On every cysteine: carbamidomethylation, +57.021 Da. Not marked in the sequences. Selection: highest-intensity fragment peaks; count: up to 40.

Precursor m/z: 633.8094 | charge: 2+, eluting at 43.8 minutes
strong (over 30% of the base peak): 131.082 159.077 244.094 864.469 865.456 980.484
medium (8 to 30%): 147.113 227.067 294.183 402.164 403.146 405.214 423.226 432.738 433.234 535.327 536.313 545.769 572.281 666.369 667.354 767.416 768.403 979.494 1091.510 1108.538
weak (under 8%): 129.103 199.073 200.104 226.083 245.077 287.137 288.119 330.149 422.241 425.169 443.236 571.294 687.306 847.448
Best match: SAQDPTMLQ(+0.98)FK (0.90) / SAQ(+0.98)DPTMLQFK (0.10)
The fragments leave the site open.
Chemical formula: C55H87N13O19S | Calculated mass: 1265.5962 Da | Precursor mass error: +6.4 ppm | Matched intensity: 70% | Cleavages seen: 9 of 10 | Organism: Homo sapiens | Neutral mass: 1265.604 Da
Assignments (best match): 129.103 [y1-H2O+]; 131.082 [a2+]; 147.113 [y1+]; 159.077 [b2+]; 200.104 [AQ internal]; 244.094 [QD internal]; 287.137 [b3+]; 294.183 [y2+]; 330.149 [PTM internal]; 402.164 [b4+]; 405.214 [y3-H2O+]; 423.226 [y3+]; 433.234 [y7++]; 443.236 [PTML internal]; 536.313 [y4+]; 545.769 [y9-H2O++]; 572.281 [PTMLQ(+0.98) internal]; 667.354 [y5+]; 768.403 [y6+]; 847.448 [y7-H2O+]; 865.456 [y7+]; 980.484 [y8+]; 1091.510 [y9-NH3+]; 1108.538 [y9+]

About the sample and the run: Organism: Homo sapiens. Protease used: trypsin. Fragment ions were generated by HCD.